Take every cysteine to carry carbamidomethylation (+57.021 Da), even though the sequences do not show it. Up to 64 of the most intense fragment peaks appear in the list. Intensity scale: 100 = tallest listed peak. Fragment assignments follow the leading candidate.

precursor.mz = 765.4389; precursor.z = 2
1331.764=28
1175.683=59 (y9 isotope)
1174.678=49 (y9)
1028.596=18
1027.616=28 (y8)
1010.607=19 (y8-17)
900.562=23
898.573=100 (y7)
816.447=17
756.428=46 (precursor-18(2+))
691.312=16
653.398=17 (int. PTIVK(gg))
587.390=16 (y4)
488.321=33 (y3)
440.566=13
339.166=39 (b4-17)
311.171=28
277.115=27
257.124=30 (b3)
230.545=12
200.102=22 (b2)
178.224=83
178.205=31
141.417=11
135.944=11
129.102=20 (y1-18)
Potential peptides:
- QAGVFEPTIVK(gg)VK (confident)
Mods: a diglycine remnant of ubiquitin on K11
Chemical formula: C70H116N18O20
Theoretical neutral mass: 1528.8613 Da
Mass error: +1.3 ppm
Share of listed intensity explained: 60%
Backbone bonds with an ion: 7 of 12
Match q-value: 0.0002
Protein match: T-complex protein 1 subunit alpha (TCP1, P17987)
Residues: 500-512
Organism: Homo sapiens
Order taken from the database: Q1-A2, P7-I9, K11-K13

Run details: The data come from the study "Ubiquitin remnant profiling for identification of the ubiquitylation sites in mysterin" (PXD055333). The sample under study is from Homo sapiens. Recorded for this sample: strain: HEK293T; material: cells; genotype: mysterin RING finger mutant (H4014N) overexpression; extract: K-ε-GG ubiquitin remnant peptide enrichment. The digest was prepared with trypsin. Fragmentation: HCD; instrument: Orbitrap Fusion Lumos.